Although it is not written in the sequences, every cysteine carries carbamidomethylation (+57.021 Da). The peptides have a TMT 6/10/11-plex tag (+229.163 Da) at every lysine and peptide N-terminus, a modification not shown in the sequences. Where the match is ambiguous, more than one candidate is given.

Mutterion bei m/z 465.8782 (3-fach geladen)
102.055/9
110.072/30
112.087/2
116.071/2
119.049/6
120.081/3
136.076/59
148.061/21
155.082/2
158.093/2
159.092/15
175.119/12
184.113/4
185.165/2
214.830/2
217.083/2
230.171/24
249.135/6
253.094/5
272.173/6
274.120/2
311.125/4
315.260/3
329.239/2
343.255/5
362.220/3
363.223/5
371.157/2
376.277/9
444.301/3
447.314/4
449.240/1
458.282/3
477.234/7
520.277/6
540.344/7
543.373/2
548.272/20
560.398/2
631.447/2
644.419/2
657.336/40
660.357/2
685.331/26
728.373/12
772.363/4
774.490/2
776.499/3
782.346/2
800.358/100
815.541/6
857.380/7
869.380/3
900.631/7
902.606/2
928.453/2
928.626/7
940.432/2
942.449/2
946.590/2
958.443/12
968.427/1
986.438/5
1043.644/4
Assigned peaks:
102.055	imm E
110.072	imm H
136.076	imm Y
148.061	y1
159.092	imm W
230.171	intact tag
253.094	HD internal
311.125	y2
449.240	a2
477.234	b2
520.277	a3
548.272	b3
657.336	a4
685.331	b4
772.363	a5
782.346	b5-H2O
800.358	b5
958.443	a6
968.427	b6-H2O
986.438	b6
Best match: SCAHDWVYE 99%
Modified residues: only the fixed ones; Molecular formula: C59[13C]4H87N14[15N]O19S; Intensity explained: 70%; Backbone bonds with an ion: 7 of 8; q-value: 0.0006

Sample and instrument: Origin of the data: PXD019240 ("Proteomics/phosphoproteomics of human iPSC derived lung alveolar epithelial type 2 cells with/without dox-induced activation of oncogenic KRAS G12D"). The material is from Homo sapiens. Sample details: strain: iPSC line with NKX2-1 GFP and SFTPC tdTomato reporters; material: iPSC-derived alveolar epithelial type 2 cells; genotype: doxycycline-inducible KRAS G12D in AAVS1; extract: whole proteome; tmt mix: doxycycline vs vehicle. Digestion was done with trypsin. Instrument: Q Exactive HF-X. Fragment m/z values are singly charged equivalents where a charge could be assigned, and as recorded otherwise.